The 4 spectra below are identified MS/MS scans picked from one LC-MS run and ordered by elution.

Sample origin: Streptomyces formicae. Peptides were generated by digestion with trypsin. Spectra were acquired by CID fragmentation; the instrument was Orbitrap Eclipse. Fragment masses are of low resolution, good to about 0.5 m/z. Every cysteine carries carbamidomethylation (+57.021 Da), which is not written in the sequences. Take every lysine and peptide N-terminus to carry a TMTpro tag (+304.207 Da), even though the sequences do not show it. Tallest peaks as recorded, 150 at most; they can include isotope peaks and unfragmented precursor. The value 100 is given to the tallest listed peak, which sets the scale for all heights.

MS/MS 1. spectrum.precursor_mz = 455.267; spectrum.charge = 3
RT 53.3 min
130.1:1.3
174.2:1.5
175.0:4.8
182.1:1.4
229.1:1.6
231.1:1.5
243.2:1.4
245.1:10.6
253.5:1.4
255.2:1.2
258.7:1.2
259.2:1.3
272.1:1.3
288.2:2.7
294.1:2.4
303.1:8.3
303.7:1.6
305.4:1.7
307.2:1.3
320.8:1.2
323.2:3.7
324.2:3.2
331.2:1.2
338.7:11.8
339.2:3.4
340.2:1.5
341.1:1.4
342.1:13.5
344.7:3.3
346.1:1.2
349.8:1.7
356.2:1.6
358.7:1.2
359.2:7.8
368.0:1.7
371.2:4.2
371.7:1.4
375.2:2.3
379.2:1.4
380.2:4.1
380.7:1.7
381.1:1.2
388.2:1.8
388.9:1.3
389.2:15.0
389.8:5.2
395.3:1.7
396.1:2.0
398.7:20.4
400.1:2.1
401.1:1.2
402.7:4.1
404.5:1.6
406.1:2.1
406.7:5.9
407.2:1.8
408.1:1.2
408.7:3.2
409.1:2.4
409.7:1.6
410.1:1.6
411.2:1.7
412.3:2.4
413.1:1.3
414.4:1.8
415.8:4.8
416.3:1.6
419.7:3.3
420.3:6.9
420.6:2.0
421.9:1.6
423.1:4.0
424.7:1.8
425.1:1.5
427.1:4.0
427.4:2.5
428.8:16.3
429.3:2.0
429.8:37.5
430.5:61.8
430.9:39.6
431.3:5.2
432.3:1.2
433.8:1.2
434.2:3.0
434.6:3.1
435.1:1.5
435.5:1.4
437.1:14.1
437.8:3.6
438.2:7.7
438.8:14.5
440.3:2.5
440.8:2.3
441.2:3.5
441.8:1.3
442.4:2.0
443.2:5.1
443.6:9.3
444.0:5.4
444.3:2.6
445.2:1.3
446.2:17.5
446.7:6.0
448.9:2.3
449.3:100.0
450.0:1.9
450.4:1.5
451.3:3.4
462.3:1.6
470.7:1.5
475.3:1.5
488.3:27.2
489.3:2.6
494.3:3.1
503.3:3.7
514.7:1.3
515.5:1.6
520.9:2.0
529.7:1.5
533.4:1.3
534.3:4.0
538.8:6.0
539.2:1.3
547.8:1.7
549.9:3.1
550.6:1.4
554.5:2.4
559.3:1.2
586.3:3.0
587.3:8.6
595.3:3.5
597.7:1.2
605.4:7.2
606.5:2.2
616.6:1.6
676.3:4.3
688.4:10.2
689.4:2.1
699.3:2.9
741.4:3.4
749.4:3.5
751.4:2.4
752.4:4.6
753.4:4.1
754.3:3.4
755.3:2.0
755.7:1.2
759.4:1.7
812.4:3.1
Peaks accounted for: y1 = 175.0, y2 = 288.2, y3 = 359.2, y4 = 488.3, y5 = 587.3, y6 = 688.4, y8^2+ = 415.8, b2 = 534.3, b3 = 605.4, b4 = 676.3, b5^2+ = 389.2, b6^2+ = 438.8, b6-18^2+ = 429.8, parent-18^3+ = 449.3, y4 isotope = 489.3, b3 isotope = 606.5, y6 isotope = 689.4
Call: TQAATVEALR (prob. 99%)
Cleavages seen: 8 of 9
Residues whose order the peaks leave open: T1-Q2

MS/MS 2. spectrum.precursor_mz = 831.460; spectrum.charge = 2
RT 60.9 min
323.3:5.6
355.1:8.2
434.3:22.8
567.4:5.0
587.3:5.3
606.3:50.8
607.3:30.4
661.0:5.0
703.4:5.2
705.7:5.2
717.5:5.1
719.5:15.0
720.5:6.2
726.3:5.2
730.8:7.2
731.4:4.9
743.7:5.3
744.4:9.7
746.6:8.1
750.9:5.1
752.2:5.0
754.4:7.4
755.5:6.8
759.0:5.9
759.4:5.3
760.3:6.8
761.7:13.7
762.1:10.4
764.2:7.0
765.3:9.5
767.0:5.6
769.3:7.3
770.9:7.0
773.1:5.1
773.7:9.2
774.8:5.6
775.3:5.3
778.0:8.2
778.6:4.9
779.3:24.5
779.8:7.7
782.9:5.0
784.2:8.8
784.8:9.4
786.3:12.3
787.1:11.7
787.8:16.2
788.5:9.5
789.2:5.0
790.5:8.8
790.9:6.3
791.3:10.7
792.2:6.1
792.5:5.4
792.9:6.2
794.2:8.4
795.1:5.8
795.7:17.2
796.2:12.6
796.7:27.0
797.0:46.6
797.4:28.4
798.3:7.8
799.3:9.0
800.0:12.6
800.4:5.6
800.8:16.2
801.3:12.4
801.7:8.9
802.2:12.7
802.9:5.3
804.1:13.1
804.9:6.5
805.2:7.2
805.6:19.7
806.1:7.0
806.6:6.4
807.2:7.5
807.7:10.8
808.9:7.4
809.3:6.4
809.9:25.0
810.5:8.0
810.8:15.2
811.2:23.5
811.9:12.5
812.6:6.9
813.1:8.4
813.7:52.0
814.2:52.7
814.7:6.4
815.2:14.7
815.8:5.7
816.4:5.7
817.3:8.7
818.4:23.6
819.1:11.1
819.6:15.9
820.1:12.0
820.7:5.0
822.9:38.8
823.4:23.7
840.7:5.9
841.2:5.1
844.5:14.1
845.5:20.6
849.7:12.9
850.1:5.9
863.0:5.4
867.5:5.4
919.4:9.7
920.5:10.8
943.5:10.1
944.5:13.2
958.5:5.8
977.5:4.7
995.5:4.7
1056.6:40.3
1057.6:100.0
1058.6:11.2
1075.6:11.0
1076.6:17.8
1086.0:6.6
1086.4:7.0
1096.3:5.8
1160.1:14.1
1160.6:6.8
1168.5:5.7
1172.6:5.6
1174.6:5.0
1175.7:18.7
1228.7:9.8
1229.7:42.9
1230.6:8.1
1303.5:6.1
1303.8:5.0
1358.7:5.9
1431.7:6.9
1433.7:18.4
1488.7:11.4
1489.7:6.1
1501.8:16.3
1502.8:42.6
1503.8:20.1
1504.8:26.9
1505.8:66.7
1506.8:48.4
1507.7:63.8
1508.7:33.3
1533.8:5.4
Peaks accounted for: y5 = 587.3, y8 = 844.5, y9 = 943.5, y10 = 1056.6, y12 = 1228.7, b1 = 434.3, b3 = 606.3, b4 = 719.5, b5 = 818.4, b6 = 919.4, b8 = 1075.6, b9 = 1174.6, b7-18 = 958.5, b8-18 = 1057.6, a5 = 790.5, parent-18^2+ = 822.9, b4 isotope = 720.5, b8-18 isotope = 1058.6
Call: EGDIVTGVVQQGR (prob. 99%)
Cleavages seen: 7 of 12
Residues whose order the peaks leave open: G2-D3, G7-V8, Q10-R13

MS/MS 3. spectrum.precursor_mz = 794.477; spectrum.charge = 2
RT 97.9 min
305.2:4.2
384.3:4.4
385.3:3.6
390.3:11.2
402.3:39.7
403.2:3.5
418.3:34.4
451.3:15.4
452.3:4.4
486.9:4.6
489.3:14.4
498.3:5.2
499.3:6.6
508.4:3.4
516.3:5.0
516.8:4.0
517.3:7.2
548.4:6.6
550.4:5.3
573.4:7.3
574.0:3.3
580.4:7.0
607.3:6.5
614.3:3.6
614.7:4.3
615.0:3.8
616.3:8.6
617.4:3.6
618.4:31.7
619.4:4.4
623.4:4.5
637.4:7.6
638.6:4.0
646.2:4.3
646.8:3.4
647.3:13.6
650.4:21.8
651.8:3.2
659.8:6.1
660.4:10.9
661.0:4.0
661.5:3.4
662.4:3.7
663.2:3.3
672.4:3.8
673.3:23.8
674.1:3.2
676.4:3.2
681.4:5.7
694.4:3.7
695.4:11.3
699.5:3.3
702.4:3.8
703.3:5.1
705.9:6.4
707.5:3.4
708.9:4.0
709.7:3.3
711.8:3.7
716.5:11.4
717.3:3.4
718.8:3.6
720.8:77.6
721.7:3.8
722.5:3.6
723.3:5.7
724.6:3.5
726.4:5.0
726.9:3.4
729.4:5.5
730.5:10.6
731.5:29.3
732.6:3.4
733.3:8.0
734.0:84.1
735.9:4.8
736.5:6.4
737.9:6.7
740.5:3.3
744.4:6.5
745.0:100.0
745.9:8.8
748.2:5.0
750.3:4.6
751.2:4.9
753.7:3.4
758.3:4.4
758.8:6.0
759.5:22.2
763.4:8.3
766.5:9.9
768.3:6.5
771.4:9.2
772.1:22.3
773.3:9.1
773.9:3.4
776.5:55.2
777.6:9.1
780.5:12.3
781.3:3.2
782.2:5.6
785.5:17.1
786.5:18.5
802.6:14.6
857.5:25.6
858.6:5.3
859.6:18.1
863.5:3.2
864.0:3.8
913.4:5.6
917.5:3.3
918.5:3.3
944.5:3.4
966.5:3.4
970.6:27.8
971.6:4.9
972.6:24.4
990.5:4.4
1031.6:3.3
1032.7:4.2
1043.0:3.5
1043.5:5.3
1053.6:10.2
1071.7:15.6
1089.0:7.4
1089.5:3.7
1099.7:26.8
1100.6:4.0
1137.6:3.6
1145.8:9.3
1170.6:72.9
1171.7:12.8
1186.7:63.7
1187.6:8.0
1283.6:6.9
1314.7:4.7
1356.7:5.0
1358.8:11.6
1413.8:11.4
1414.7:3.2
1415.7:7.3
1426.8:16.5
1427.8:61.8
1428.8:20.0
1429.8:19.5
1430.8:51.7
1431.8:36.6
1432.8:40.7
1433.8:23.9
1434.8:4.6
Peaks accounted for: y3 = 402.3, y4 = 517.3, y5 = 616.3, y6 = 729.4, y7 = 786.5, y8 = 857.5, y9 = 970.6, y10 = 1099.7, y11 = 1170.6, b1 = 418.3, b2 = 489.3, b3 = 618.4, b4 = 731.5, b5 = 802.6, b6 = 859.6, b7 = 972.6, b8 = 1071.7, b9 = 1186.7, b10 = 1314.7, b11 = 1413.8, y3-18 = 384.3, y4-18 = 499.3, a1 = 390.3, parent-18^2+ = 785.5, y3 isotope = 403.2, y5 isotope = 617.4, b3 isotope = 619.4, b4 isotope = 732.6, y8 isotope = 858.6, y9 isotope = 971.6, y10 isotope = 1100.6, y11 isotope = 1171.7, b9 isotope = 1187.6, b11 isotope = 1414.7
Call: LAELAGLVDQVR (prob. 90%)
Cleavages seen: 11 of 11
Residues whose order the peaks leave open: none

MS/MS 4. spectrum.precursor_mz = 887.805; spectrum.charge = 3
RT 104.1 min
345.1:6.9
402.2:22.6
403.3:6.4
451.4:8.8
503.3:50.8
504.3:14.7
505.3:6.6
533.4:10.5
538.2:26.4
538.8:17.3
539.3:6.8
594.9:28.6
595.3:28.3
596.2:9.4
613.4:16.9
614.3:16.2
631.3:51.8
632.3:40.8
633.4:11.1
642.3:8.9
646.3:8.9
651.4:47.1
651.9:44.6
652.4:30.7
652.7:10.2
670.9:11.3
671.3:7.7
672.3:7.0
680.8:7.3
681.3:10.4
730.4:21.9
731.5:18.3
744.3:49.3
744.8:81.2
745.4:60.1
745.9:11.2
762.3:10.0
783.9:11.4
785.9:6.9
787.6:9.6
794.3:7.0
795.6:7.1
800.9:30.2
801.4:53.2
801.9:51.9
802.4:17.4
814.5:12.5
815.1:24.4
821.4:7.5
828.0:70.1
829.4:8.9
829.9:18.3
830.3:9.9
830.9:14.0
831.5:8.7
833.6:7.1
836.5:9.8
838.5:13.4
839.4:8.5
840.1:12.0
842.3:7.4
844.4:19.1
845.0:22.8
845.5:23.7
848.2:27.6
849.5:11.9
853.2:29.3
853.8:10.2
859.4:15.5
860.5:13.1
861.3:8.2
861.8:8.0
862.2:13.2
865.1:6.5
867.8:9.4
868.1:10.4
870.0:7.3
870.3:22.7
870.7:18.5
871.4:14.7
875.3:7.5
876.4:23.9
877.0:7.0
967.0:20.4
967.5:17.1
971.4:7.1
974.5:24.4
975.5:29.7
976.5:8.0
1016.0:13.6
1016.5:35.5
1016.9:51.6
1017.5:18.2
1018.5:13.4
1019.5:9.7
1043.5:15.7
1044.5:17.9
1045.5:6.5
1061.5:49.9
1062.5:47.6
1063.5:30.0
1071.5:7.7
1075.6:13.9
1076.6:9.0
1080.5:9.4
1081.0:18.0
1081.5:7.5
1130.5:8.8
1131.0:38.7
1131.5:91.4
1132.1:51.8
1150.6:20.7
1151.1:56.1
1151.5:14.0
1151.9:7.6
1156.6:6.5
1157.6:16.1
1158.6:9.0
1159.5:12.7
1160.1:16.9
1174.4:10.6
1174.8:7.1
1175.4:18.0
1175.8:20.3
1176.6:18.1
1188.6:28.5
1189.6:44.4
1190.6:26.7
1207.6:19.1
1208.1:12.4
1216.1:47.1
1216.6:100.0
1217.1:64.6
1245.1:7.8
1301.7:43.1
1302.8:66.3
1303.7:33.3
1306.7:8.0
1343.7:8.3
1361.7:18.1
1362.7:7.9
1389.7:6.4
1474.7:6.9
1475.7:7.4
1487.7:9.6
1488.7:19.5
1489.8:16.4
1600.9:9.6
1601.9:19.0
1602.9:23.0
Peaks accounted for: y3 = 345.1, y4 = 402.2, y5 = 503.3, y6 = 631.3, y7 = 730.4, y8 = 859.4, y9 = 974.5, y10 = 1061.5, y12^2+ = 680.8, b2 = 533.4, b3 = 646.3, b7 = 1075.6, b8 = 1188.6, b9 = 1301.7, b10 = 1487.7, b10^2+ = 744.8, b11 = 1600.9, b11^2+ = 801.4, b12^2+ = 844.4, b15^2+ = 1016.5, b17^2+ = 1131.0, y11-18 = 1156.6, y4 isotope = 403.3, y5 isotope = 504.3, b7 isotope = 1076.6
Call: EVLDEQGILWISDEVQTGLGR (prob. 90%)
Cleavages seen: 14 of 20
Residues whose order the peaks leave open: E1-V2, D4-G7, L19-R21